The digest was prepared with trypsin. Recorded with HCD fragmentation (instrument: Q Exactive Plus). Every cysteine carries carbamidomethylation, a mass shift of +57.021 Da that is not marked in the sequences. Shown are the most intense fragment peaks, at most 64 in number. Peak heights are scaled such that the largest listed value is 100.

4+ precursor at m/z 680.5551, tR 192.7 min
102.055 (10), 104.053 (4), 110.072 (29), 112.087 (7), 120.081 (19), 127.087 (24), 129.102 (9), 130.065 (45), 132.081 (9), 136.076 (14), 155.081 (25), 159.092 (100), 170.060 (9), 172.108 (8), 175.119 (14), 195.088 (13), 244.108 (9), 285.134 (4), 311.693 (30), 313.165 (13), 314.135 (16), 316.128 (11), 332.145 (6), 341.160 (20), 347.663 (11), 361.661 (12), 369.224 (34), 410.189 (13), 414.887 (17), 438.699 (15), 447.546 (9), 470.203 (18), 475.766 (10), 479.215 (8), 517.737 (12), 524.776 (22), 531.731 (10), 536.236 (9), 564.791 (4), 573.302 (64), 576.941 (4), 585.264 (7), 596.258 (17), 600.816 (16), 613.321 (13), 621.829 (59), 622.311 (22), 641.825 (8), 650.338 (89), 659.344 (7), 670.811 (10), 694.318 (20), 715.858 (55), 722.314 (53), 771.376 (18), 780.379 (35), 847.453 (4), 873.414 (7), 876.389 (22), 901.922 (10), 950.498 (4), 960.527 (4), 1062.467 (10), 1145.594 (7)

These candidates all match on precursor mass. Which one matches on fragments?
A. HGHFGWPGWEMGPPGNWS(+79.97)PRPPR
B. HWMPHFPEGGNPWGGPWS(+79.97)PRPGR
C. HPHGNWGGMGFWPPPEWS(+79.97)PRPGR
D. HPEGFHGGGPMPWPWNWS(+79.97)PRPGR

(A)
Number of matched b and y ions: 16 for A, 4 for B, 2 for C and 3 for D.

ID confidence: 99%
Fragment annotation: 159.092 is W immonium | 650.338 is y_12-98^2+ | 573.302 is y_10-98^2+ | 621.829 is y_11-98^2+ | 715.858 is y_13-98^2+ | 722.314 is b_6 | 780.379 is y_14-98^2+ | 369.224 is y_3 | 311.693 is y_5^2+ | 110.072 is H immonium | 155.081 is internal PG | 127.087 is internal PG-28 | 524.776 is y_9-98^2+ | 876.389 is b_8 | 341.160 is internal GWP | 694.318 is a_6 | 120.081 is F immonium | 470.203 is internal PGWE | 596.258 is b_10^2+ | 314.135 is b_3-18 | 438.699 is b_8^2+ | 175.119 is y_1 | 410.189 is b_7^2+ | 195.088 is b_2 | 361.661 is b_6^2+ | 316.128 is internal WE | 901.922 is y_16-98^2+ | 670.811 is y_11^2+ | 1062.467 is b_9 | 102.055 is E immonium | 447.546 is y_11^3+ | 536.236 is b_5 | 244.108 is internal GW | 479.215 is b_4 | 873.414 is y_15-98^2+ | 112.087 is R-17 immonium | 1145.594 is y_10-98 | 332.145 is b_3 | 104.053 is M immonium | 285.134 is internal HF